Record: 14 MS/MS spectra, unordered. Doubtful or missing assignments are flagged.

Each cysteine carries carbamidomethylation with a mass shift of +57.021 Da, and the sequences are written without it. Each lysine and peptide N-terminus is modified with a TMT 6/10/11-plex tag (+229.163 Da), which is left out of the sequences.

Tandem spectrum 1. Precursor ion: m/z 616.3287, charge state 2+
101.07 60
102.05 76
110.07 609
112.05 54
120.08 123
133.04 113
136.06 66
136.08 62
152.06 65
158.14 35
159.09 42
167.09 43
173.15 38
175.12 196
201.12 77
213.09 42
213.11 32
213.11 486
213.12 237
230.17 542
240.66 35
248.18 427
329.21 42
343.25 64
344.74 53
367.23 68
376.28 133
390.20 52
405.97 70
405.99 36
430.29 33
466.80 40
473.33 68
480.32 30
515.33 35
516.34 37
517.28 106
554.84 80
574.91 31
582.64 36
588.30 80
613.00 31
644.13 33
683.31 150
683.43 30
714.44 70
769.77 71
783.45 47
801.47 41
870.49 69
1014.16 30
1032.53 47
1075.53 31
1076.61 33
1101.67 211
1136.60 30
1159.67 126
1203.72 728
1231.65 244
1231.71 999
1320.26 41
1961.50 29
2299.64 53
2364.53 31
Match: unknown
Measured neutral mass: 1230.643 Da

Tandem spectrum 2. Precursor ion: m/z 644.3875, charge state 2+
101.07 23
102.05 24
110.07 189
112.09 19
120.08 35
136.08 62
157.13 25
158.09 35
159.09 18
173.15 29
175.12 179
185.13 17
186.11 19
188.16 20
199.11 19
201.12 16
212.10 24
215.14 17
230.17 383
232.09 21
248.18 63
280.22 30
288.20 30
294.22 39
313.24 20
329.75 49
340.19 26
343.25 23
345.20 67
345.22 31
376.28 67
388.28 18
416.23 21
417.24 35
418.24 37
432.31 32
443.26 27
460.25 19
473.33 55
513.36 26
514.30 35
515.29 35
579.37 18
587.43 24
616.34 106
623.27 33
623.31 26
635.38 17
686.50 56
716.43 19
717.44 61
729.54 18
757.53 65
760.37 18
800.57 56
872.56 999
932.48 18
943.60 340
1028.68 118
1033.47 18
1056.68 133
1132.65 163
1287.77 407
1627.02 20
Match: unassigned
Measured neutral mass: 1286.760 Da

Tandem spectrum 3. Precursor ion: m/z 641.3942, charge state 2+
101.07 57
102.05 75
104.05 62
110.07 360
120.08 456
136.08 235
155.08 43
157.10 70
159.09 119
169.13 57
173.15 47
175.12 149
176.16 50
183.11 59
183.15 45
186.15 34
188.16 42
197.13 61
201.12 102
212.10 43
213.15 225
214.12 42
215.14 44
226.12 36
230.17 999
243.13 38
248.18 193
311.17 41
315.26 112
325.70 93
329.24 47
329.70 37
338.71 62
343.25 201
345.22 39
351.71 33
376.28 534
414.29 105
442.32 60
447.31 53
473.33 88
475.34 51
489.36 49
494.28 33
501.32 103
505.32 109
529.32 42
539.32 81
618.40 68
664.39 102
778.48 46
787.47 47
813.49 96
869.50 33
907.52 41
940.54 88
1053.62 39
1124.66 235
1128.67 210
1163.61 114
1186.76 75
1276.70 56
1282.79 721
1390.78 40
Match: no peptide assigned
Measured neutral mass: 1280.774 Da

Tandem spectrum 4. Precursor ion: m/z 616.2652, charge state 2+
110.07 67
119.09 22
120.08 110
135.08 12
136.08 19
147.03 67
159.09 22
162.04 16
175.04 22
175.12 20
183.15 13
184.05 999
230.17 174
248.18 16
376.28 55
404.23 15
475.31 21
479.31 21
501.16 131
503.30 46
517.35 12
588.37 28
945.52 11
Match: no peptide assigned
Measured neutral mass: 1230.516 Da

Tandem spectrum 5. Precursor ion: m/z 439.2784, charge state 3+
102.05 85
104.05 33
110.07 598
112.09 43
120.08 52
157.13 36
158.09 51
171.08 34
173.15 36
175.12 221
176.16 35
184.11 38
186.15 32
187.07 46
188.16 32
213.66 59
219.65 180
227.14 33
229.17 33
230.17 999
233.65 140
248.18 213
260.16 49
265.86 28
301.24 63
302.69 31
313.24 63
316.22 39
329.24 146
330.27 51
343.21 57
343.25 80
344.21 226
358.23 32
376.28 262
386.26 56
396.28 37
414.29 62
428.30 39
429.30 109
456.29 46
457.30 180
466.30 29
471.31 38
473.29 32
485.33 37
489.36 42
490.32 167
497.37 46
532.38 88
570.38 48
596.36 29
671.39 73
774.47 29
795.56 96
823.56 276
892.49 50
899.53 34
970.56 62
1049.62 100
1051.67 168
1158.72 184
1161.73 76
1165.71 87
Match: NVVRQNK
Certainty: 0.65
Not ruled out: none of these (confidence 0.35)
Measured neutral mass: 1314.813 Da
Fragment annotation: 230.17 is whole tag, 376.28 is y(1), 344.21 is b(1), 490.32 is y(2), 112.09 is imm(R-17), 316.22 is a(1), 473.29 is y(2)-17, 774.47 is y(4)

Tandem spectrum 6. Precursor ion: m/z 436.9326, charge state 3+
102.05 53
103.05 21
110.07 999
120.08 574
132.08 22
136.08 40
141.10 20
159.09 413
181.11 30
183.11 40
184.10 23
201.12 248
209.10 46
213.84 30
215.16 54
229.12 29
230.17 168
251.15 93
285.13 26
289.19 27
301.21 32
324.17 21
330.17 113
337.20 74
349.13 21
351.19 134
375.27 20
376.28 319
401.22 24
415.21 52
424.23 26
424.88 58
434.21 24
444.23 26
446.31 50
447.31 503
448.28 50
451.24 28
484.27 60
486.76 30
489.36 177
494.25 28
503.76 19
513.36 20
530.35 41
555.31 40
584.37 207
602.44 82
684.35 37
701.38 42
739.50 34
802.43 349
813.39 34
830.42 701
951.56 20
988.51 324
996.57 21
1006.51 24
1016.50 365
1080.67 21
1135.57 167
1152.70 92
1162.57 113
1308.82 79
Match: no reliable match
Measured neutral mass: 1307.776 Da

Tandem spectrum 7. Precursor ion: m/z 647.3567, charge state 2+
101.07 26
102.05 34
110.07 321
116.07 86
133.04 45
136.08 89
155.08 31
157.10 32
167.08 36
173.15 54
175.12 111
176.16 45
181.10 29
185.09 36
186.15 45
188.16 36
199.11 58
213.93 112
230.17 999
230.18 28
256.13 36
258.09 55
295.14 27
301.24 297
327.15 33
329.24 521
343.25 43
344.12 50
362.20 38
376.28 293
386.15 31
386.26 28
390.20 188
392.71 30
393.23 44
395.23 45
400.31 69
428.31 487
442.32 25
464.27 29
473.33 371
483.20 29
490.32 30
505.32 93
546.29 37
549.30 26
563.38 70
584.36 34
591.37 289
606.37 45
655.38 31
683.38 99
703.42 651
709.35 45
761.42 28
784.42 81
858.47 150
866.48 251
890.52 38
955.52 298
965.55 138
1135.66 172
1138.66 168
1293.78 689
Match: no confident match
Measured neutral mass: 1292.699 Da

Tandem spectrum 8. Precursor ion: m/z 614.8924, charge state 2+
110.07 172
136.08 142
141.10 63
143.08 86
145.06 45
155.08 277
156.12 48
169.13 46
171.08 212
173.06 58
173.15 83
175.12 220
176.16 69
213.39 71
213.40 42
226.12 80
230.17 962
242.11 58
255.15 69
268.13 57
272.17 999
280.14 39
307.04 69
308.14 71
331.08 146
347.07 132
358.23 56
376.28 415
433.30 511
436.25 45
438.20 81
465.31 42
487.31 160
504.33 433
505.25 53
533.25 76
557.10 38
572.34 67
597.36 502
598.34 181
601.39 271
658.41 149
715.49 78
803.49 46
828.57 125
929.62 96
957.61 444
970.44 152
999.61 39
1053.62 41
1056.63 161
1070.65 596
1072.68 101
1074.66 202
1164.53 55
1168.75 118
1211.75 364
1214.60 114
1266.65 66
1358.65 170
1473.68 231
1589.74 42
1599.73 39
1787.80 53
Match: AGKLEPR
Certainty: 0.60
Not ruled out: none of these (confidence 0.40)
Measured neutral mass: 1227.770 Da
Fragment annotation: 272.17 is y(2), 230.17 is whole tag, 957.61 is b(5), 175.12 is y(1), 828.57 is b(4), 929.62 is a(5), 715.49 is b(3), 255.15 is y(2)-17, 358.23 is b(2)

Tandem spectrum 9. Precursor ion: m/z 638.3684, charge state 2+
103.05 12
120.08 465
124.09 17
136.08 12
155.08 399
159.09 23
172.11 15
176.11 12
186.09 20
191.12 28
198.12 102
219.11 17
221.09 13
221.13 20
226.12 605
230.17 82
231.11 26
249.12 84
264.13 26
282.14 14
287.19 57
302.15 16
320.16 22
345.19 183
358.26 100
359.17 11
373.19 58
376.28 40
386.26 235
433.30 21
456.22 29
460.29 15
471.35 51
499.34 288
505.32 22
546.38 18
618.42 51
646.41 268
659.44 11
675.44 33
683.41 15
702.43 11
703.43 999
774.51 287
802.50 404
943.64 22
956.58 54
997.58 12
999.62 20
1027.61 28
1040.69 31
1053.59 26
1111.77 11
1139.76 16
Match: no reliable match
Measured neutral mass: 1274.722 Da

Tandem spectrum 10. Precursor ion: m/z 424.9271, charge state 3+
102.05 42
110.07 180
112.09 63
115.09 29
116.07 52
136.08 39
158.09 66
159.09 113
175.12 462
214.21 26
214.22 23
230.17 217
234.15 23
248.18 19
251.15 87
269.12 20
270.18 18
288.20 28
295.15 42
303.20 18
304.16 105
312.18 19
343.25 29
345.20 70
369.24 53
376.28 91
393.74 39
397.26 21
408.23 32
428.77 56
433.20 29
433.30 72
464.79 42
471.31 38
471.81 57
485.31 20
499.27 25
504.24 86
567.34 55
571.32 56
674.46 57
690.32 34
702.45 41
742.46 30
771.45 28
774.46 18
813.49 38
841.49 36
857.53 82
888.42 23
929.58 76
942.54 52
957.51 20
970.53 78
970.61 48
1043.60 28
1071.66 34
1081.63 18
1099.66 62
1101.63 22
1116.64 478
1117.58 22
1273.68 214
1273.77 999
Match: DKPGLER
Certainty: 0.75
Not ruled out: none of these (confidence 0.25)
Measured neutral mass: 1271.759 Da
Fragment annotation: 175.12 is y(1), 230.17 is whole tag, 304.16 is y(2), 345.20 is b(1), 158.09 is y(1)-17, 112.09 is imm(R-17), 674.46 is a(2), 428.77 is b(4)^2, 571.32 is y(5), 102.05 is imm(E), 464.79 is y(6)^2, 702.45 is b(2), 485.31 is b(5)^2, 1081.63 is b(6)-17

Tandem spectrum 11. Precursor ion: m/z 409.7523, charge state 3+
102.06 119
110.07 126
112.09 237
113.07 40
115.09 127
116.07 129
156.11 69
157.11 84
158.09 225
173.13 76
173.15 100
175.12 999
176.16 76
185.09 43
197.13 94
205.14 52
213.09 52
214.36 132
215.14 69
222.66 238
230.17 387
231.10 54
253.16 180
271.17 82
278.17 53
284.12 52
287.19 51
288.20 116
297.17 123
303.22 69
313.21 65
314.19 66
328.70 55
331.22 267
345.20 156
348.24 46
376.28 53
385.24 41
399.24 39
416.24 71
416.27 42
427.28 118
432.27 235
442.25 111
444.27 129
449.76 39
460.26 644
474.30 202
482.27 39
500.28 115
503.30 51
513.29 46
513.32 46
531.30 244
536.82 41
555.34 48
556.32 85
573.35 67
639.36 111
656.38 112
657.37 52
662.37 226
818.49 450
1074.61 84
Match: no confident match
Measured neutral mass: 1226.235 Da

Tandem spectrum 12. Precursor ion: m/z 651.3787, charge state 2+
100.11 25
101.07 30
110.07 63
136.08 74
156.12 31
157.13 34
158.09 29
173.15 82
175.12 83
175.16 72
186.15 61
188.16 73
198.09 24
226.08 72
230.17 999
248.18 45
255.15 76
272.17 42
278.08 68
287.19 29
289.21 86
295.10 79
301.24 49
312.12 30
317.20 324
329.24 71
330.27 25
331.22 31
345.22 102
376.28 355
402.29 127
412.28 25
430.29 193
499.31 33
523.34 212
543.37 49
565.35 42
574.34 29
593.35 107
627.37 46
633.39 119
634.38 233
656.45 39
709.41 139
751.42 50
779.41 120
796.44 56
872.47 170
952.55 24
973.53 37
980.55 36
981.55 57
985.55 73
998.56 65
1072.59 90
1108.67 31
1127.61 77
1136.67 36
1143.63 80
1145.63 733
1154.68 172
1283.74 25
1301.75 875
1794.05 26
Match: unknown
Measured neutral mass: 1300.743 Da

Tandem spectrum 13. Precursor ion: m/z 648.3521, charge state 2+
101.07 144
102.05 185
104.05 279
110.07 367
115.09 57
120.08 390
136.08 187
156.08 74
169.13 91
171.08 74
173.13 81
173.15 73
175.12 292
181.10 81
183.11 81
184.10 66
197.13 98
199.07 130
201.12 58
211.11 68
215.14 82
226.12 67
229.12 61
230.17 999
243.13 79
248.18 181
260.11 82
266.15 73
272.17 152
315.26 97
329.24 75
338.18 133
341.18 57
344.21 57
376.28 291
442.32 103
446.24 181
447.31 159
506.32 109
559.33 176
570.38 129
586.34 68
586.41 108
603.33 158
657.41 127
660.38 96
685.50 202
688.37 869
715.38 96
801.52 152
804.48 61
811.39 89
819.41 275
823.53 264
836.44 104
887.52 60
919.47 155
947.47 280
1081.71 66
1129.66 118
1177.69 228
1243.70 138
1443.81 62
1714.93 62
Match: no reliable match
Measured neutral mass: 1294.690 Da

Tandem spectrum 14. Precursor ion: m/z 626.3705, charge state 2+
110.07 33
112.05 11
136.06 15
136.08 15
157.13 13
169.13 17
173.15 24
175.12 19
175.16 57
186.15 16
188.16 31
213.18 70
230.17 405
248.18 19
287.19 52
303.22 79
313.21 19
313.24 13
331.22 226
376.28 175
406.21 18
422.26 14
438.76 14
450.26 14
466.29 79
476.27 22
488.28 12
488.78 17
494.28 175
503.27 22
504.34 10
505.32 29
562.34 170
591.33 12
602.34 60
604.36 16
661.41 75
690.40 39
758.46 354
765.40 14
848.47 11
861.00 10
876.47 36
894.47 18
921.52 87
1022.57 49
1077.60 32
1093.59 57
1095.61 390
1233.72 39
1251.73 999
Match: TYPVGEK
Certainty: 0.95
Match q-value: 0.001
Taxon: Homo sapiens
Measured neutral mass: 1250.726 Da
Fragment annotation: 1251.73 is prec, 230.17 is whole tag, 758.46 is y(5), 331.22 is b(1), 494.28 is b(2), 376.28 is y(1), 562.34 is y(3), 921.52 is y(6), 303.22 is a(1), 466.29 is a(2), 661.41 is y(4), 690.40 is b(4), 876.47 is b(6), 505.32 is y(2), 476.27 is b(2)-18, 136.08 is imm(Y), 591.33 is b(3), 848.47 is a(6)

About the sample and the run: Species of origin: Homo sapiens. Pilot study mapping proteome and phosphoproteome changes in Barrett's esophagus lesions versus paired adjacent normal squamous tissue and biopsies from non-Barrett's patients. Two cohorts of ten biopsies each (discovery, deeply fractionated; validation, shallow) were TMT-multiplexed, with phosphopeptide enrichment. enzyme=trypsin. Instrument = Q Exactive HF-X. Fragment peaks have been charge-reduced to 1+ wherever their charge could be determined.